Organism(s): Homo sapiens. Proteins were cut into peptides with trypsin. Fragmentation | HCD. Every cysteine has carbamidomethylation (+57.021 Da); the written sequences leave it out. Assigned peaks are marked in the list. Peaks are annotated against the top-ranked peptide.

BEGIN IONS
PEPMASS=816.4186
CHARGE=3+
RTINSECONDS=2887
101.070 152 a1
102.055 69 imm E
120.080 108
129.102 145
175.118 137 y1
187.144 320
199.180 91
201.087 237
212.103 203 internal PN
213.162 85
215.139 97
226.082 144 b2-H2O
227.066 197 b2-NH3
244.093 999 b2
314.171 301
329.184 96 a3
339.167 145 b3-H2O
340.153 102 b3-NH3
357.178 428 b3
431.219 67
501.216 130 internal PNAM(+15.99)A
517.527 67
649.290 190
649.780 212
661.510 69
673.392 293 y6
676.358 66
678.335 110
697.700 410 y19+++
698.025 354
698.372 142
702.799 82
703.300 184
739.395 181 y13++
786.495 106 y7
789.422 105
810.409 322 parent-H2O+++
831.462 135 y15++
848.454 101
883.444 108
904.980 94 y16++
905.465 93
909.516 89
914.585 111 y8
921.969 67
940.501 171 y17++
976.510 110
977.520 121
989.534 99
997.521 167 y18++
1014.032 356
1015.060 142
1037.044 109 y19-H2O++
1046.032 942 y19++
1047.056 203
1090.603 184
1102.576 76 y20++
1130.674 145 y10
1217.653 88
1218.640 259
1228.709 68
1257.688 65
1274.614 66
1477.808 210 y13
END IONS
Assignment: QDLPNAM(+15.99)AISEMTDKLGLQSLR 0.98
Elemental formula: C102H175N29O36S2; Theoretical neutral mass: 2446.2196 Da; Explained intensity: 54%; Order not fixed by the main ion series: Q1-D2, A8-I9, S10-M12, T13-D14, G17-L21